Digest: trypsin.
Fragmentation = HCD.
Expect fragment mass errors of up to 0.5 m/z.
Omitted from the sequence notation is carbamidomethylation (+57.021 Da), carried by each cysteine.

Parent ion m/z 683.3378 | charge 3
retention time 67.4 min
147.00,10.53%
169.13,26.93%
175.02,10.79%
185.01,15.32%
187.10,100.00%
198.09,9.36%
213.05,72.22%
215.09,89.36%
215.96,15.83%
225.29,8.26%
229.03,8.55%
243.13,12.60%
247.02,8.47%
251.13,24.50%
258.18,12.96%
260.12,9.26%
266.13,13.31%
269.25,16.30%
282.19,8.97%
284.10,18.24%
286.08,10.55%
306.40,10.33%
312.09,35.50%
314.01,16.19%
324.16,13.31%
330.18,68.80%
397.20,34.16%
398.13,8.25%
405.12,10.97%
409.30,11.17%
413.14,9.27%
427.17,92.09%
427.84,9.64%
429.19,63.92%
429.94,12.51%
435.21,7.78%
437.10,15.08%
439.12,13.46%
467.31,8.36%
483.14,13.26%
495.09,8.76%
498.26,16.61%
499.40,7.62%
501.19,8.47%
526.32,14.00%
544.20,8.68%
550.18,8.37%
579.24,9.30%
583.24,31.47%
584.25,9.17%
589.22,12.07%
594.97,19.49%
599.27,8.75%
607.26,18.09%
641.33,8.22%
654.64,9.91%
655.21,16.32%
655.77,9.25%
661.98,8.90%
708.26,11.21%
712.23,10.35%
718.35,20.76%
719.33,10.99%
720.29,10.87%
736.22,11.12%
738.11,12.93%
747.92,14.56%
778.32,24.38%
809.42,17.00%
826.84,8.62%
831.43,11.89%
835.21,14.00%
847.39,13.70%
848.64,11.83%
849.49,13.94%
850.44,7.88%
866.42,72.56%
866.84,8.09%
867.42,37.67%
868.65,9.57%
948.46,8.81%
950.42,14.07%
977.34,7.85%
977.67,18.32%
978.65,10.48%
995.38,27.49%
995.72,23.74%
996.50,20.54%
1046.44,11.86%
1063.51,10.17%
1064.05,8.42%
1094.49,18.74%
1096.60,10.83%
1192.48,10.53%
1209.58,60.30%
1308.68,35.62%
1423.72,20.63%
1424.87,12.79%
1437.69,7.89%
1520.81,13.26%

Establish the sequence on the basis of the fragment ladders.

Neutral mass 2046.992 Da (precursor m/z 683.3378, 3+).

y-ion ladder, read starting at the C-terminus, from H2O plus a proton (19.018):
y1 147.00: +127.98 = K/Q
y2 260.12: +113.12 = L/I
y3 397.20: +137.08 = H
y4 583.24: +186.04 = W
y6 809.42: +226.18 = maybe E + P, or L/I + L/I; order not shown
y7 866.42: +57.00 = G
y8 995.38: +128.96 = E
y9 1094.49: +99.11 = V
y10 1209.58: +115.09 = D
y11 1308.68: +99.10 = V
y12 1423.72: +115.04 = D
y13 1520.81: +97.09 = P
From the last y ion to the intact peptide (MH+): 527.19 = an unread stretch

In the b series, reading runs from the N-terminus and begins at a proton (1.007):
b2 215.09: +214.08 = maybe D + V, or L/I + T; order not shown
b4 429.19: +214.10 = maybe D + V, or L/I + T; order not shown

From b 429.19, y 1520.81 and the neutral mass: 99.01 = V

These steps get as far as [gap 214.08][gap 214.10]VPDVDVEG[gap 226.18]WHL(K/Q), leaving the gaps open. Mass does not tell L from I, so L stands for either.

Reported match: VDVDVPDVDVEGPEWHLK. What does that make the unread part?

VD accounts for the 214.08 gap (calc. 214.095).
VD accounts for the 214.10 gap (calc. 214.095).
PE accounts for the 226.18 gap (calc. 226.095).
Its calculated mass is 2046.990 Da, and the precursor gives 2046.992.

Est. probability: 0.99
Matched peaks: 147.00 y1, 260.12 y2, 397.20 y3, 583.24 y4, 809.42 y6, 866.42 y7, 995.38 y8, 498.26 y8++, 1094.49 y9, 1209.58 y10, 1308.68 y11, 1423.72 y12, 1520.81 y13, 215.09 b2, 429.19 b4, 826.84 b15++, 243.13 y2-NH3, 977.34 y8-H2O, 607.26 b6-H2O, 187.10 a2, 286.08 a3, 1437.69 a14, 712.23 y5 or y12++, 398.13 y3 13C, 584.25 y4 13C, 1424.87 y12 13C